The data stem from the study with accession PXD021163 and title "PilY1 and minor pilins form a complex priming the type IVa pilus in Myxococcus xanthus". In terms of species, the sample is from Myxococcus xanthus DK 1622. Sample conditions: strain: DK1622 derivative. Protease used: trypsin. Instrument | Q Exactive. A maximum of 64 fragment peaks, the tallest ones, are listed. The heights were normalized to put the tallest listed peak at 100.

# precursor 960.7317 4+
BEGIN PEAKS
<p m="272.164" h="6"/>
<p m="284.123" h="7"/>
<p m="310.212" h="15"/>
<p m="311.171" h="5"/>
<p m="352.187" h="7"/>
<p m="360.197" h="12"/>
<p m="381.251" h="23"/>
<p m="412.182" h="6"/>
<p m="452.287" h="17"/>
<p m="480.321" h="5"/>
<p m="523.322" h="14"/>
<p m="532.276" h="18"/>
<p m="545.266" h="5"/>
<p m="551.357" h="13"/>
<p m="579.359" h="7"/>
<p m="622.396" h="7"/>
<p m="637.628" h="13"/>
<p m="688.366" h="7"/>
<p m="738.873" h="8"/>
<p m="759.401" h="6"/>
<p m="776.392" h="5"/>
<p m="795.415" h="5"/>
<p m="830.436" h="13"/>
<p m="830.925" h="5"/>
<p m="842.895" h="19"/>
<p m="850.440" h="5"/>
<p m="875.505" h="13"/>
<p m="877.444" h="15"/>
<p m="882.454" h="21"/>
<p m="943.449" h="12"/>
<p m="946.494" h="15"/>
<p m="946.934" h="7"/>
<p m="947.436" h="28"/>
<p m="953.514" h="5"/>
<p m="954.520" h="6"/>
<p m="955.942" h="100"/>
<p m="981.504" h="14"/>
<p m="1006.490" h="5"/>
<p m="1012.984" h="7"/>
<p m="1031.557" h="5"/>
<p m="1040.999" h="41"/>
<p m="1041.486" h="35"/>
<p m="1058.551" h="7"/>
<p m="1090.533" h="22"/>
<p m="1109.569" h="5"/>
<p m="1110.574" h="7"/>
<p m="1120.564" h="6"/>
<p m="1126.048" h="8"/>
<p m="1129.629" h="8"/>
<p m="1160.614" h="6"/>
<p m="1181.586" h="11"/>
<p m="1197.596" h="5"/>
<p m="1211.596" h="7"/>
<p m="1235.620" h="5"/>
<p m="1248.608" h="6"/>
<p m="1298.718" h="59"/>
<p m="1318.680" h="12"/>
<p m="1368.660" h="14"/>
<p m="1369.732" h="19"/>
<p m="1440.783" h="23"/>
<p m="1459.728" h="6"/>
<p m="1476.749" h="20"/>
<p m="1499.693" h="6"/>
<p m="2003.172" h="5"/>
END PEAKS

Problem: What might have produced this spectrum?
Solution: LASPYPFTELQTAGLAVGLPEGQMGNSEVGHTNIGAGR
Confidence: 99%
Other contenders: none

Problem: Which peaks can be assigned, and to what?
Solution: 272.164: b3; 284.123: int PEG; 360.197: y4; 412.182: int PEGQ; 532.276: b5; 637.628: y19³⁺; 688.366: y7; 776.392: b7; 842.895: y17²⁺; 877.444: b8; 882.454: y9; 946.934: y19-H2O²⁺; 947.436: y19-NH3²⁺; 955.942: y19²⁺; 981.504: y10; 1006.490: b9; 1040.999: y21²⁺; 1090.533: y22²⁺; 1110.574: y11; 1126.048: y23²⁺; 1197.596: y12; 1368.660: y14; 1459.728: b14-NH3; 1476.749: b14; 1499.693: y15

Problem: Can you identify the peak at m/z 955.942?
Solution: The annotation at m/z 955.942 is y19²⁺, which stands for the last 19 residues (PEGQMGNSEVGHTNIGAGR), charge 2+.

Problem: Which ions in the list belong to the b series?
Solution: b3, b5, b7, b8, b9 and b14.

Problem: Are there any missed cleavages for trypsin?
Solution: No missed sites.

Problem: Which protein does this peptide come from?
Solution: 2,3-bisphosphoglycerate-independent phosphoglycerate mutase (gpmI, Q1DCX8), residues 37 to 74.